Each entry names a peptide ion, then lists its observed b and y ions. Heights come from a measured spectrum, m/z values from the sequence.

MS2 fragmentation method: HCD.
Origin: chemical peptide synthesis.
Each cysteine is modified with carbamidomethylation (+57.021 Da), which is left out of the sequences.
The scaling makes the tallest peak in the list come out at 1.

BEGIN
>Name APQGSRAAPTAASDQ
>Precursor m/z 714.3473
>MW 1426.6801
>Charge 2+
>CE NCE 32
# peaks
1281.618|0.480 b14
1259.597|0.130 y13
1166.591|0.450 b13
1131.539|0.200 y12
1079.559|0.800 b12
1008.522|0.480 b11
937.485|0.240 b10
739.385|0.770 b8
689.310|0.340 y7
678.829|0.120 y14++
668.347|0.190 b7
641.313|0.130 b14++
597.310|0.070 b6
583.799|0.080 b13++
540.283|0.250 b12++
504.765|0.520 b11++
491.210|0.080 y5
469.246|0.350 b10++
420.173|0.170 y4
349.135|0.270 y3
262.103|0.650 y2
169.097|0.100 b2
147.076|1.000 y1
END

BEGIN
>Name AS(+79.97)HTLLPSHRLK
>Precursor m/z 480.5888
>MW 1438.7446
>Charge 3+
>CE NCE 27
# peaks
850.526|0.030 y7
737.442|0.670 y6
703.317|0.020 b6
640.389|0.330 y5
601.362|0.080 y10++
590.233|0.020 b5
553.357|0.240 y4
532.832|0.490 y9++
482.309|0.100 y8++
425.767|0.150 y7++
416.298|0.090 y3
369.224|1.000 y6++
320.698|0.020 y5++
277.182|0.150 y4++
260.197|0.040 y2
239.043|0.010 b2
147.113|0.100 y1
END

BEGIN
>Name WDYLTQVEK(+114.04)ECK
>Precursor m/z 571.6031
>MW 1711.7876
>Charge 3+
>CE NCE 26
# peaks
1135.541|0.180 y8
1035.478|0.070 b8
1034.494|0.150 y7
906.436|0.680 y6
807.367|1.000 y5
783.848|0.050 b11++
763.861|0.620 y11++
706.348|0.760 y10++
679.309|0.200 b5
678.324|0.520 y4
624.816|0.360 y9++
578.261|0.090 b4
568.274|0.460 y8++
517.750|0.090 y7++
465.177|0.170 b3
453.721|0.260 y6++
436.186|0.200 y3
404.187|0.110 y5++
339.666|0.080 y4++
307.143|0.270 y2
302.114|0.410 b2
147.113|0.120 y1
END

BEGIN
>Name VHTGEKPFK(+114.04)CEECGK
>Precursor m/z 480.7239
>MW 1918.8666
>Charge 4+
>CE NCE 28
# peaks
791.853|0.170 y12++
782.281|0.310 y6
763.342|0.180 y11++
698.821|0.090 y10++
652.341|0.120 b6
634.774|0.770 y9++
622.250|0.340 y5
607.607|0.340 y14+++
586.247|0.130 y8++
572.920|0.030 b13+++
569.804|0.040 b9++
561.920|0.430 y13+++
528.238|0.050 y12+++
524.246|0.380 b5
519.577|0.050 b12+++
512.713|0.110 y7++
509.231|0.040 y11+++
493.208|0.460 y4
466.216|0.040 y10+++
448.735|0.060 b8++
423.518|0.150 y9+++
395.204|0.040 b4
391.644|0.100 y6++
380.205|0.030 b9+++
375.201|0.020 b7++
364.165|0.460 y3
338.182|0.140 b3
326.674|0.050 b6++
237.135|1.000 b2
204.134|0.140 y2
147.113|0.030 y1
END

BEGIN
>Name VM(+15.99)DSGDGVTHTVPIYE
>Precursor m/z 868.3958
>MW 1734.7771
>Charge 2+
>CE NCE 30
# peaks
1489.681|0.060 y14
1425.668|0.100 b14
1374.654|0.030 y13
1312.584|0.020 b13
1287.622|0.030 y12
1230.600|0.010 y11
1215.531|0.300 b12
1116.463|0.160 b11
1115.573|0.040 y10
1015.415|0.050 b10
959.483|0.030 y8
878.356|0.020 b9
858.436|0.030 y7
777.308|0.020 b8
745.344|0.030 y14++
713.338|0.050 b14++
678.240|0.020 b7
656.796|0.070 b13++
621.218|0.030 b6
620.329|0.020 y5
608.269|0.100 b12++
558.735|0.120 b11++
521.261|0.670 y4
508.211|0.020 b10++
449.170|0.040 b4
424.208|0.030 y3
362.138|0.110 b3
311.124|1.000 y2
247.111|0.230 b2
148.060|0.110 y1
END

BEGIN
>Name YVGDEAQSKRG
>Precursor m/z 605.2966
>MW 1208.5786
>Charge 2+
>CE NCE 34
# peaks
1046.522|0.080 y10
947.454|1.000 y9
890.433|0.080 y8
775.406|0.190 y7
646.363|0.180 y6
575.326|0.110 y5
523.765|0.190 y10++
474.231|0.290 y9++
447.267|0.100 y4
445.720|0.030 y8++
435.187|0.030 b4
388.206|0.050 y7++
360.235|0.020 y3
323.685|0.020 y6++
320.160|0.030 b3
263.139|0.180 b2
232.140|0.030 y2
END

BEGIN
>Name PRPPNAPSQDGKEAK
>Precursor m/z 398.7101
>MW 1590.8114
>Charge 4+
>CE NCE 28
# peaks
959.479|0.070 y9
862.427|0.300 y8
775.394|0.070 y7
647.336|0.250 y6
633.347|0.080 b6
562.310|0.790 b5
532.309|0.140 y5
515.762|0.060 y10++
480.243|0.630 y9++
475.287|0.010 y4
431.717|0.180 y8++
388.201|0.030 y7++
351.214|0.070 b3
347.193|0.050 y3
320.498|0.140 y9+++
317.177|0.050 b6++
281.658|0.030 b5++
266.658|0.110 y5++
254.161|1.000 b2
224.637|0.110 b4++
218.150|0.180 y2
176.111|0.150 b3++
147.113|0.090 y1
END

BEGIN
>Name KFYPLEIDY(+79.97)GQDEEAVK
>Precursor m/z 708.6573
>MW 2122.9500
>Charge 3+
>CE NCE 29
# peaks
1249.554|0.060 b9
1233.467|0.460 y10
1118.440|0.220 y9
1006.524|0.370 b8
891.497|0.510 b7
875.411|0.740 y8
843.369|0.290 y14++
818.389|0.090 y7
778.413|1.000 b6
690.330|0.610 y6
673.779|0.360 y11++
649.371|0.220 b5
617.237|0.310 y10++
575.304|0.180 y5
446.261|0.140 y4
439.234|0.440 b3
317.218|0.170 y3
276.171|0.060 b2
246.181|0.150 y2
147.113|0.360 y1
END

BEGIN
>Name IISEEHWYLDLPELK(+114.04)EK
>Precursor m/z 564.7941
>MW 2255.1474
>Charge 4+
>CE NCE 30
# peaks
1399.689|0.030 b11
1286.605|0.180 b10
1171.578|0.010 b9
1085.584|0.030 y8
1058.494|0.060 b8
1015.497|0.020 y15++
970.557|0.020 y7
895.431|0.030 b7
857.473|0.600 y6
760.420|0.250 y5
709.352|0.030 b6
700.348|0.010 b11++
677.334|0.020 y15+++
643.806|0.170 b10++
631.377|0.380 y4
586.293|0.010 b9++
572.293|0.010 b5
529.751|0.030 b8++
518.293|0.280 y3
485.782|0.060 y7++
429.240|1.000 y6++
316.192|0.040 y4++
314.207|0.010 b3
276.155|0.060 y2
227.175|0.240 b2
147.113|0.030 y1
END

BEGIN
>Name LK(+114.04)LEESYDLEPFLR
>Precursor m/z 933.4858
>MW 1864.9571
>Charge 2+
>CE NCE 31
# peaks
1510.742|0.840 y12
1397.658|0.600 y11
1334.647|0.110 b10
1268.616|0.430 y10
1205.605|0.060 b9
1139.573|0.590 y9
1052.541|0.290 y8
977.494|0.110 b7
889.478|0.330 y7
876.944|0.260 y13++
814.430|0.110 b6
774.451|0.360 y6
727.398|0.120 b5
661.367|0.260 y5
598.356|0.130 b4
532.324|1.000 y4
469.313|0.380 b3
356.229|0.610 b2
288.203|0.080 y2
175.119|0.160 y1
END

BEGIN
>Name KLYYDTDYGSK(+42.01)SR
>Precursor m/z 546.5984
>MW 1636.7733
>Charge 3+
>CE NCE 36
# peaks
899.415|0.310 b7
854.400|0.060 y7
784.388|0.030 b6
739.373|0.260 y6
683.340|0.130 b5
576.310|1.000 y5
568.313|0.090 b4
519.289|0.300 y4
432.257|0.180 y3
405.250|0.110 b3
370.190|0.020 y6++
288.659|0.020 y5++
262.151|0.160 y2
260.148|0.040 y4++
242.186|0.040 b2
216.632|0.020 y3++
175.119|0.070 y1
END

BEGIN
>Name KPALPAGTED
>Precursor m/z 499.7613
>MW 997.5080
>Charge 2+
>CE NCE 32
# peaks
865.478|0.271 b9
736.435|0.929 b8
635.388|0.614 b7
589.246|0.657 y6
578.366|0.357 b6
433.243|0.057 b9++
410.276|1.000 b4
368.721|0.086 b8++
364.135|0.057 y3
297.192|0.129 b3
263.087|0.243 y2
254.168|0.100 b5++
226.155|0.214 b2
134.045|0.771 y1
END

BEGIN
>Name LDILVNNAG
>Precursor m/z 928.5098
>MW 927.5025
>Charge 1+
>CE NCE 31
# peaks
853.478|0.020 b8
782.441|0.020 b7
554.355|0.060 b5
474.231|0.020 y5
455.286|0.310 b4
375.162|0.050 y4
342.202|1.000 b3
261.119|0.040 y3
229.118|0.200 b2
END